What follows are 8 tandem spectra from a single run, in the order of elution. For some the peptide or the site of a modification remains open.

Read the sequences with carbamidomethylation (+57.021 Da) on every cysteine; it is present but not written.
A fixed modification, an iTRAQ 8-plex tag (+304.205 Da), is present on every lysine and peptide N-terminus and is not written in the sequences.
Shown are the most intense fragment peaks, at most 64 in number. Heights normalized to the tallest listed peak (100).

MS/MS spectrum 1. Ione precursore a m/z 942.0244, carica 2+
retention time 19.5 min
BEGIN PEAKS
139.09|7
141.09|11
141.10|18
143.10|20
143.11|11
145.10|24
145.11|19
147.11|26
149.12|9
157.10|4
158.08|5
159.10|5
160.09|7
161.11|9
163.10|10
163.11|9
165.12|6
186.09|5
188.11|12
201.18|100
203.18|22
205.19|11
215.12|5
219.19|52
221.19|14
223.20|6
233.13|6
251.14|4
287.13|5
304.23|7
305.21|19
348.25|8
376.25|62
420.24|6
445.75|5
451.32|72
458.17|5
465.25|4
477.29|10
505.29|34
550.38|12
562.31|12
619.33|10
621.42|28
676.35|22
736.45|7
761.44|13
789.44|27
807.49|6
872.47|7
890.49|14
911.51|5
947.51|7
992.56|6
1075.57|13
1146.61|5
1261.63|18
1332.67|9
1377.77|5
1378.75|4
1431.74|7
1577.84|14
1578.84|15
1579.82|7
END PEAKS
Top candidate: AEGGGLTGQADAVK isolated at M+1
ID confidence: 0.99
Runners-up: n/a
Order not shown by the fragments: none
Explained peaks:
BEGIN PEAKS
139.09|7 n/a
141.09|11 n/a
141.10|18 n/a
143.10|20 n/a
143.11|11 n/a
145.10|24 n/a
145.11|19 n/a
147.11|26 n/a
149.12|9 n/a
157.10|4 n/a
158.08|5 n/a
159.10|5 n/a
160.09|7 n/a
161.11|9 n/a
163.10|10 n/a
163.11|9 n/a
165.12|6 n/a
186.09|5 int GQ
188.11|12 n/a
201.18|100 n/a
203.18|22 n/a
205.19|11 n/a
215.12|5 n/a
219.19|52 n/a
221.19|14 n/a
223.20|6 n/a
233.13|6 n/a
251.14|4 n/a
287.13|5 int TGQ
304.23|7 n/a
305.21|19 intact tag
348.25|8 a1
376.25|62 b1
420.24|6 n/a
445.75|5 n/a
451.32|72 y1
458.17|5 n/a
465.25|4 n/a
477.29|10 a2
505.29|34 b2
550.38|12 y2
562.31|12 b3
619.33|10 b4
621.42|28 y3
676.35|22 b5
736.45|7 y4
761.44|13 a6
789.44|27 b6
807.49|6 y5
872.47|7 b7-H2O
890.49|14 b7
911.51|5 n/a
947.51|7 b8
992.56|6 y7
1075.57|13 b9
1146.61|5 b10
1261.63|18 b11
1332.67|9 b12
1377.77|5 y12
1378.75|4 n/a
1431.74|7 b13
1577.84|14 n/a
1578.84|15 n/a
1579.82|7 n/a
END PEAKS

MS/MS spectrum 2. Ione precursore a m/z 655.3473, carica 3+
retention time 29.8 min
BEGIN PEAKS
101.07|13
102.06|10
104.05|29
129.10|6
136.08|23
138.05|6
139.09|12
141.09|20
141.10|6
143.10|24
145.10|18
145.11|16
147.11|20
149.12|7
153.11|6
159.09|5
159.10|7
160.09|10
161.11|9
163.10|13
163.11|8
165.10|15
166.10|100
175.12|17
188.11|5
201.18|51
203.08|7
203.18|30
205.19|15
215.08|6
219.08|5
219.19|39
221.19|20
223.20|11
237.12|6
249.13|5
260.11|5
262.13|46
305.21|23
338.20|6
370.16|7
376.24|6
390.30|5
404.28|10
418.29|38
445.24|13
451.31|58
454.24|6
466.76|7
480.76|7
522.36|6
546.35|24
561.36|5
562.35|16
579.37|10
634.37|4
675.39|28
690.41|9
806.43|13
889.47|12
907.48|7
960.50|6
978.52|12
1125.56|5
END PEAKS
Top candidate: LQEMTAM[Oxidation]MQQK isolated at M+1
ID confidence: 0.75
Runners-up: LQEMTAMM[Oxidation]QQK isolated at M+1 (confidence 0.25)
Positional isomers that this scan does not fully resolve.
Explained peaks, assuming the first:
BEGIN PEAKS
101.07|13 imm Q
102.06|10 imm E
104.05|29 imm M
129.10|6 n/a
136.08|23 n/a
138.05|6 n/a
139.09|12 n/a
141.09|20 n/a
141.10|6 n/a
143.10|24 n/a
145.10|18 n/a
145.11|16 n/a
147.11|20 n/a
149.12|7 n/a
153.11|6 n/a
159.09|5 n/a
159.10|7 n/a
160.09|10 n/a
161.11|9 n/a
163.10|13 n/a
163.11|8 n/a
165.10|15 n/a
166.10|100 n/a
175.12|17 n/a
188.11|5 n/a
201.18|51 n/a
203.08|7 n/a
203.18|30 n/a
205.19|15 n/a
215.08|6 n/a
219.08|5 n/a
219.19|39 n/a
221.19|20 n/a
223.20|11 n/a
237.12|6 n/a
249.13|5 n/a
260.11|5 n/a
262.13|46 n/a
305.21|23 intact tag
338.20|6 n/a
370.16|7 n/a
376.24|6 n/a
390.30|5 a1
404.28|10 n/a
418.29|38 b1
445.24|13 n/a
451.31|58 y1
454.24|6 n/a
466.76|7 n/a
480.76|7 n/a
522.36|6 n/a
546.35|24 b2
561.36|5 n/a
562.35|16 y2-NH3
579.37|10 y2
634.37|4 n/a
675.39|28 b3
690.41|9 y3-NH3
806.43|13 b4
889.47|12 b5-H2O
907.48|7 b5
960.50|6 b6-H2O
978.52|12 b6
1125.56|5 b7
END PEAKS

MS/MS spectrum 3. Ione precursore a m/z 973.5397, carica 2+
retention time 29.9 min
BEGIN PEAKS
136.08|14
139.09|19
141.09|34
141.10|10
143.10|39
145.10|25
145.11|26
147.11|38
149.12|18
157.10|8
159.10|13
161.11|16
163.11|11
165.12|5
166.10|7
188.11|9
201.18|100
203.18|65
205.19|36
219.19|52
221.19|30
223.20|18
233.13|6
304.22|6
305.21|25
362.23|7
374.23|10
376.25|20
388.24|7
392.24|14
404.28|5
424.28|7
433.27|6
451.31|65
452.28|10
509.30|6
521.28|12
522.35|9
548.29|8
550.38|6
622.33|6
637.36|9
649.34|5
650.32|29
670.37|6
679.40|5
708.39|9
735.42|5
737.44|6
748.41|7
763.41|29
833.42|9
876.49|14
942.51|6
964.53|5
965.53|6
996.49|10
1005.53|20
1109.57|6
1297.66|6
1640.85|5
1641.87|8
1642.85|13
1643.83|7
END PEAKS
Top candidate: FGQALSDSDGIVK isolated at M+1
ID confidence: 0.70
Runners-up: n/a
Explained peaks:
BEGIN PEAKS
136.08|14 n/a
139.09|19 n/a
141.09|34 n/a
141.10|10 n/a
143.10|39 n/a
145.10|25 n/a
145.11|26 n/a
147.11|38 n/a
149.12|18 n/a
157.10|8 n/a
159.10|13 n/a
161.11|16 n/a
163.11|11 n/a
165.12|5 n/a
166.10|7 n/a
188.11|9 n/a
201.18|100 n/a
203.18|65 n/a
205.19|36 n/a
219.19|52 n/a
221.19|30 n/a
223.20|18 n/a
233.13|6 n/a
304.22|6 n/a
305.21|25 intact tag
362.23|7 n/a
374.23|10 n/a
376.25|20 n/a
388.24|7 n/a
392.24|14 n/a
404.28|5 n/a
424.28|7 a1
433.27|6 n/a
451.31|65 y1
452.28|10 b1
509.30|6 b2
521.28|12 n/a
522.35|9 n/a
548.29|8 n/a
550.38|6 y2
622.33|6 n/a
637.36|9 b3
649.34|5 n/a
650.32|29 n/a
670.37|6 n/a
679.40|5 n/a
708.39|9 b4
735.42|5 n/a
737.44|6 n/a
748.41|7 n/a
763.41|29 n/a
833.42|9 n/a
876.49|14 n/a
942.51|6 n/a
964.53|5 precursor-NH3 2+
965.53|6 n/a
996.49|10 n/a
1005.53|20 n/a
1109.57|6 n/a
1297.66|6 n/a
1640.85|5 n/a
1641.87|8 n/a
1642.85|13 n/a
1643.83|7 n/a
END PEAKS

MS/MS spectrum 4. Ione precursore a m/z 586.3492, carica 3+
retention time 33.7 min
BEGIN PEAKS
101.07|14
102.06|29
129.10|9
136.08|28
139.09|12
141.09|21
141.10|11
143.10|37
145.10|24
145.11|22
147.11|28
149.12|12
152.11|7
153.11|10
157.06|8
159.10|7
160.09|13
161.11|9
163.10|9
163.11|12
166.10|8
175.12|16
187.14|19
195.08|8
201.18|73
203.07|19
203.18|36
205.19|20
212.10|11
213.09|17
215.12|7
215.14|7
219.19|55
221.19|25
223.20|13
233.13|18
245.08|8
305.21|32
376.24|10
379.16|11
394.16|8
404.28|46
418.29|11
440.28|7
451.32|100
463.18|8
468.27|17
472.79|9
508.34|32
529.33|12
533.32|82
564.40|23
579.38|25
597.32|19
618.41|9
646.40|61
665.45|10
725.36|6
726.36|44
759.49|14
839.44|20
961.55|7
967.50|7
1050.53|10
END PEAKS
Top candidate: VELISDETLK isolated at M+2
ID confidence: 0.99
Runners-up: n/a
Order not shown by the fragments: S5-D6
Explained peaks:
BEGIN PEAKS
101.07|14 n/a
102.06|29 imm E
129.10|9 n/a
136.08|28 n/a
139.09|12 n/a
141.09|21 n/a
141.10|11 n/a
143.10|37 n/a
145.10|24 n/a
145.11|22 n/a
147.11|28 n/a
149.12|12 n/a
152.11|7 n/a
153.11|10 n/a
157.06|8 n/a
159.10|7 n/a
160.09|13 n/a
161.11|9 n/a
163.10|9 n/a
163.11|12 n/a
166.10|8 n/a
175.12|16 n/a
187.14|19 n/a
195.08|8 n/a
201.18|73 n/a
203.07|19 n/a
203.18|36 n/a
205.19|20 n/a
212.10|11 n/a
213.09|17 n/a
215.12|7 n/a
215.14|7 n/a
219.19|55 n/a
221.19|25 n/a
223.20|13 n/a
233.13|18 n/a
245.08|8 n/a
305.21|32 intact tag
376.24|10 n/a
379.16|11 n/a
394.16|8 n/a
404.28|46 b1
418.29|11 n/a
440.28|7 n/a
451.32|100 y1
463.18|8 n/a
468.27|17 n/a
472.79|9 n/a
508.34|32 n/a
529.33|12 n/a
533.32|82 b2
564.40|23 y2
579.38|25 n/a
597.32|19 n/a
618.41|9 a3
646.40|61 b3
665.45|10 y3
725.36|6 n/a
726.36|44 n/a
759.49|14 b4
839.44|20 n/a
961.55|7 b6
967.50|7 n/a
1050.53|10 n/a
END PEAKS

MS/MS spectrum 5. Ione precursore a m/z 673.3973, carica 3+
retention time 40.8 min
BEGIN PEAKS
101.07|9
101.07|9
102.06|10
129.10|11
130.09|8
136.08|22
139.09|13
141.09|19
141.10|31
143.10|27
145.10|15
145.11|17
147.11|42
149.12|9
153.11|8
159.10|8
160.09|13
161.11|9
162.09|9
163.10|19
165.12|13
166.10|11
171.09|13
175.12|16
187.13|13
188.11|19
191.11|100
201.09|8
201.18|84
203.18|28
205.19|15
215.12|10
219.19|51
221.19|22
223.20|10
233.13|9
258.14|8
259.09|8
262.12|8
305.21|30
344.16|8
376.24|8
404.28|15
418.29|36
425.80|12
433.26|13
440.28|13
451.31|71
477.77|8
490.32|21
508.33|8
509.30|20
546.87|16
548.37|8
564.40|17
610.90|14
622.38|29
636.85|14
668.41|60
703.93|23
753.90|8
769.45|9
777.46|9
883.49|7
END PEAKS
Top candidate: GFIFNADAEALIK isolated at M+1
ID confidence: 0.65
Runners-up: n/a
Explained peaks:
BEGIN PEAKS
101.07|9 n/a
101.07|9 n/a
102.06|10 imm E
129.10|11 n/a
130.09|8 n/a
136.08|22 n/a
139.09|13 n/a
141.09|19 n/a
141.10|31 n/a
143.10|27 n/a
145.10|15 n/a
145.11|17 n/a
147.11|42 n/a
149.12|9 n/a
153.11|8 n/a
159.10|8 n/a
160.09|13 n/a
161.11|9 n/a
162.09|9 n/a
163.10|19 n/a
165.12|13 n/a
166.10|11 n/a
171.09|13 n/a
175.12|16 n/a
187.13|13 n/a
188.11|19 n/a
191.11|100 n/a
201.09|8 n/a
201.18|84 n/a
203.18|28 n/a
205.19|15 n/a
215.12|10 n/a
219.19|51 n/a
221.19|22 n/a
223.20|10 n/a
233.13|9 n/a
258.14|8 n/a
259.09|8 n/a
262.12|8 n/a
305.21|30 intact tag
344.16|8 n/a
376.24|8 n/a
404.28|15 n/a
418.29|36 n/a
425.80|12 n/a
433.26|13 n/a
440.28|13 n/a
451.31|71 y1
477.77|8 n/a
490.32|21 n/a
508.33|8 n/a
509.30|20 b2
546.87|16 n/a
548.37|8 n/a
564.40|17 y2
610.90|14 n/a
622.38|29 b3
636.85|14 n/a
668.41|60 n/a
703.93|23 n/a
753.90|8 n/a
769.45|9 b4
777.46|9 n/a
883.49|7 b5
END PEAKS

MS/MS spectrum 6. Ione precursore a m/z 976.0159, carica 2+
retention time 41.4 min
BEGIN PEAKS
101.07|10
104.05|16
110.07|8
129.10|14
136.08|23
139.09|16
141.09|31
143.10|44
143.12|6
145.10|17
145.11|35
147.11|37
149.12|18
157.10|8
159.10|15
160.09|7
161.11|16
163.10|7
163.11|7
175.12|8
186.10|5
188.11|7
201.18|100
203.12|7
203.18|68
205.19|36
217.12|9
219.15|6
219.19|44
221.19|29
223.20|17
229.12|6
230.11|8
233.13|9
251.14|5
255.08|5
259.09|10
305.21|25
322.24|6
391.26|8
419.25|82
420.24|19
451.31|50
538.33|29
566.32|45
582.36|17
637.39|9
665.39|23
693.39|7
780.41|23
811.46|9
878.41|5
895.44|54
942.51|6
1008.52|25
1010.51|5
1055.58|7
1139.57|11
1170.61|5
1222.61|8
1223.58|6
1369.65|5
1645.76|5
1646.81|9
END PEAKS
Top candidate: NFVDDLMTQMK isolated at M+1
ID confidence: 0.99
Runners-up: n/a
Order not shown by the fragments: T8-Q9
Explained peaks:
BEGIN PEAKS
101.07|10 imm Q
104.05|16 imm M
110.07|8 n/a
129.10|14 n/a
136.08|23 n/a
139.09|16 n/a
141.09|31 n/a
143.10|44 n/a
143.12|6 n/a
145.10|17 n/a
145.11|35 n/a
147.11|37 n/a
149.12|18 n/a
157.10|8 n/a
159.10|15 n/a
160.09|7 n/a
161.11|16 n/a
163.10|7 n/a
163.11|7 n/a
175.12|8 n/a
186.10|5 n/a
188.11|7 n/a
201.18|100 n/a
203.12|7 n/a
203.18|68 n/a
205.19|36 n/a
217.12|9 n/a
219.15|6 n/a
219.19|44 n/a
221.19|29 n/a
223.20|17 n/a
229.12|6 n/a
230.11|8 n/a
233.13|9 n/a
251.14|5 n/a
255.08|5 n/a
259.09|10 n/a
305.21|25 intact tag
322.24|6 n/a
391.26|8 a1
419.25|82 b1
420.24|19 n/a
451.31|50 y1
538.33|29 a2
566.32|45 b2
582.36|17 y2
637.39|9 a3
665.39|23 b3
693.39|7 y3-NH3
780.41|23 b4
811.46|9 y4
878.41|5 b5-NH3
895.44|54 b5
942.51|6 y5
1008.52|25 b6
1010.51|5 n/a
1055.58|7 y6
1139.57|11 b7
1170.61|5 y7
1222.61|8 b8-H2O
1223.58|6 b8-NH3
1369.65|5 n/a
1645.76|5 n/a
1646.81|9 n/a
END PEAKS

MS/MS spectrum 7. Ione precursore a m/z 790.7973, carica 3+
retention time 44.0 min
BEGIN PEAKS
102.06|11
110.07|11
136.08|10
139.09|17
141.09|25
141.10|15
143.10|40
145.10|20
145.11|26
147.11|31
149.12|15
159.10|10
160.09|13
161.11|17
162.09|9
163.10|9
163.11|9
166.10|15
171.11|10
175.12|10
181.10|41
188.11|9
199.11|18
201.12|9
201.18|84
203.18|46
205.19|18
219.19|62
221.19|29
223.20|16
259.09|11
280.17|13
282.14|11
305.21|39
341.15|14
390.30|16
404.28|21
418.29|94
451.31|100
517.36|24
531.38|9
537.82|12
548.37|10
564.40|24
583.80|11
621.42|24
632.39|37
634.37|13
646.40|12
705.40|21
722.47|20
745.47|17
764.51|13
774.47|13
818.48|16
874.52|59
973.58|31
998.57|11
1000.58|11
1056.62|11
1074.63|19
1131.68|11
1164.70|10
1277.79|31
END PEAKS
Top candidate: LVDLEVTPTVFETGIK isolated at M+1
ID confidence: 0.99
Runners-up: n/a
Order not shown by the fragments: P8-V10, F11-E12
Explained peaks:
BEGIN PEAKS
102.06|11 imm E
110.07|11 n/a
136.08|10 n/a
139.09|17 n/a
141.09|25 n/a
141.10|15 n/a
143.10|40 n/a
145.10|20 n/a
145.11|26 n/a
147.11|31 n/a
149.12|15 n/a
159.10|10 n/a
160.09|13 n/a
161.11|17 n/a
162.09|9 n/a
163.10|9 n/a
163.11|9 n/a
166.10|15 n/a
171.11|10 n/a
175.12|10 n/a
181.10|41 n/a
188.11|9 n/a
199.11|18 n/a
201.12|9 n/a
201.18|84 n/a
203.18|46 n/a
205.19|18 n/a
219.19|62 n/a
221.19|29 n/a
223.20|16 n/a
259.09|11 n/a
280.17|13 n/a
282.14|11 n/a
305.21|39 intact tag
341.15|14 n/a
390.30|16 a1
404.28|21 n/a
418.29|94 b1
451.31|100 y1
517.36|24 b2
531.38|9 n/a
537.82|12 n/a
548.37|10 n/a
564.40|24 y2
583.80|11 n/a
621.42|24 y3
632.39|37 b3
634.37|13 n/a
646.40|12 n/a
705.40|21 n/a
722.47|20 y4
745.47|17 b4
764.51|13 n/a
774.47|13 n/a
818.48|16 n/a
874.52|59 b5
973.58|31 b6
998.57|11 y6
1000.58|11 n/a
1056.62|11 b7-H2O
1074.63|19 b7
1131.68|11 n/a
1164.70|10 n/a
1277.79|31 n/a
END PEAKS

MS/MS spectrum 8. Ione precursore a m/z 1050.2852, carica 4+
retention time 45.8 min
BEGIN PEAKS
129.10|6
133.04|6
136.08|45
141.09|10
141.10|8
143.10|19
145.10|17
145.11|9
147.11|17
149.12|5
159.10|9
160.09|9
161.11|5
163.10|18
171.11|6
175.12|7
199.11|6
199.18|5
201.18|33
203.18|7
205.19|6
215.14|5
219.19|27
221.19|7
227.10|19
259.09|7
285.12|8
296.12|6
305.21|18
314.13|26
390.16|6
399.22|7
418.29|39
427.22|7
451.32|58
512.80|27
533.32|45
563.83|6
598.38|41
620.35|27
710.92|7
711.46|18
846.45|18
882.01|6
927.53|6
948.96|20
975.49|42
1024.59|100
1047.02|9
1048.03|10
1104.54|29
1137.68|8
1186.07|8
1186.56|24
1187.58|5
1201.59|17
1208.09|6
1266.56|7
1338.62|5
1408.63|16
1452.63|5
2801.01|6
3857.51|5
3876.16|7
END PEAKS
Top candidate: LDSPEEPEYNYVRPVDYCSGASLLVPTELFK isolated at M+2
ID confidence: 0.90
Runners-up: n/a
Order not shown by the fragments: P4-E5, P7-E8, Y9-R13, P14-V15, C18-L24, V25-E28
Explained peaks:
BEGIN PEAKS
129.10|6 n/a
133.04|6 imm C(cam)
136.08|45 imm Y
141.09|10 n/a
141.10|8 n/a
143.10|19 n/a
145.10|17 n/a
145.11|9 n/a
147.11|17 n/a
149.12|5 n/a
159.10|9 n/a
160.09|9 n/a
161.11|5 n/a
163.10|18 n/a
171.11|6 int PT-CO
175.12|7 n/a
199.11|6 int PT
199.18|5 n/a
201.18|33 n/a
203.18|7 n/a
205.19|6 n/a
215.14|5 n/a
219.19|27 n/a
221.19|7 n/a
227.10|19 int PE
259.09|7 int EE
285.12|8 n/a
296.12|6 int SPE-H2O
305.21|18 intact tag
314.13|26 int SPE
390.16|6 int PEY
399.22|7 n/a
418.29|39 b1
427.22|7 n/a
451.32|58 y1
512.80|27 n/a
533.32|45 b2
563.83|6 n/a
598.38|41 y2
620.35|27 b3
710.92|7 n/a
711.46|18 y3
846.45|18 b5
882.01|6 n/a
927.53|6 n/a
948.96|20 b13 2+
975.49|42 b6
1024.59|100 n/a
1047.02|9 b15 2+
1048.03|10 n/a
1104.54|29 b16 2+
1137.68|8 y7
1186.07|8 b17 2+
1186.56|24 n/a
1187.58|5 n/a
1201.59|17 b8
1208.09|6 n/a
1266.56|7 n/a
1338.62|5 n/a
1408.63|16 b22-NH3 2+
1452.63|5 n/a
2801.01|6 n/a
3857.51|5 n/a
3876.16|7 n/a
END PEAKS

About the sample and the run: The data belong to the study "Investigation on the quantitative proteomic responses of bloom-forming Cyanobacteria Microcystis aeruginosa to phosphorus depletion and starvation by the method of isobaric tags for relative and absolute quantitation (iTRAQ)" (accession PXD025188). Sample source (organism): Microcystis aeruginosa. Recorded for this sample: strain: FACHB-905; material: cells; medium: BG-11 with varied phosphorus; time: 7 days; mixed conditions: phosphorus 5.4 mg/L (2 replicates), 0.054 mg/L (3 replicates), 0 mg/L (3 replicates); fraction: SCX fraction 6. The sample was digested using trypsin. The fragmentation method was HCD, and the measurements were made on Q Exactive HF.